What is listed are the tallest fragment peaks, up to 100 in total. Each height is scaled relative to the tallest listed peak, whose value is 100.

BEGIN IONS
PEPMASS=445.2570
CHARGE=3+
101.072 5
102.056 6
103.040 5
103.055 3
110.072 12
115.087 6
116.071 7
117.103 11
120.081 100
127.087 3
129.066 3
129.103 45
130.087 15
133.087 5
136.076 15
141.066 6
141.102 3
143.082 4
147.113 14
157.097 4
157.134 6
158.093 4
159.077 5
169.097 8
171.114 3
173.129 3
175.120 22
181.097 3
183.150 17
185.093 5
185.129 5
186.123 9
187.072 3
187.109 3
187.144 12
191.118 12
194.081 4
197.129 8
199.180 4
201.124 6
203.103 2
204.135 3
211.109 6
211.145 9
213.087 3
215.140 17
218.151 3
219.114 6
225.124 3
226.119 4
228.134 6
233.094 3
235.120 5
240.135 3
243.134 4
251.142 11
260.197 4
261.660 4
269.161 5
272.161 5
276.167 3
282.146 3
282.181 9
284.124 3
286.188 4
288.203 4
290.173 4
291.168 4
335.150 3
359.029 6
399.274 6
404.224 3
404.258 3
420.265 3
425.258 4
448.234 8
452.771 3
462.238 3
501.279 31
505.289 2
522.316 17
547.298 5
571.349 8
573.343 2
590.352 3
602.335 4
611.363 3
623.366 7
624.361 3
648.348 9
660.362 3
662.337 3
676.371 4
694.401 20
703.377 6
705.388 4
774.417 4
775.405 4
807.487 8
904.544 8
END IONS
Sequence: VQTTPLATPHLR
ID confidence: near certain
Lower-ranked matches: none in contention
Theoretical neutral mass: 1332.7514 Da | Mass error: -1.7 ppm | Matched intensity: 18% | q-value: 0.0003 | Source protein: Uncharacterized protein (NCU07192, Q1K5V2) | Protein positions: 618-629 | Species: Neurospora crassa | Residues whose order the peaks leave open: V1-Q2
Annotated peaks: {"175.120": "y1", "694.401": "y6", "522.316": "y4", "110.072": "imm. H", "904.544": "y8", "807.487": "y7", "623.366": "y5", "228.134": "b2", "211.109": "b2-NH3", "101.072": "imm. Q", "261.660": "y4^2+", "158.093": "y1-NH3", "288.203": "y2", "425.258": "y3", "452.771": "y8^2+", "505.289": "y4-NH3"}

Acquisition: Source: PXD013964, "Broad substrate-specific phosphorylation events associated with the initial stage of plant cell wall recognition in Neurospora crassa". The sample is from Neurospora crassa. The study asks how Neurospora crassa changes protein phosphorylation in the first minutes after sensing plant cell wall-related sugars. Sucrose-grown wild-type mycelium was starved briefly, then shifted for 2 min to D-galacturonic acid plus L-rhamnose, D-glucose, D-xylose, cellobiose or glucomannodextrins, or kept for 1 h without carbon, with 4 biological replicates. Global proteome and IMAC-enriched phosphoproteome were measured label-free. Sample conditions: strain: FGSC 2489; genotype: wild type; medium: Vogel's salts, pre-grown on 2% sucrose; treatment: cellobiose; dose: 0.5%; time: 2 minute. The peptides result from digestion with trypsin. The experiment used Q Exactive as its mass spectrometer.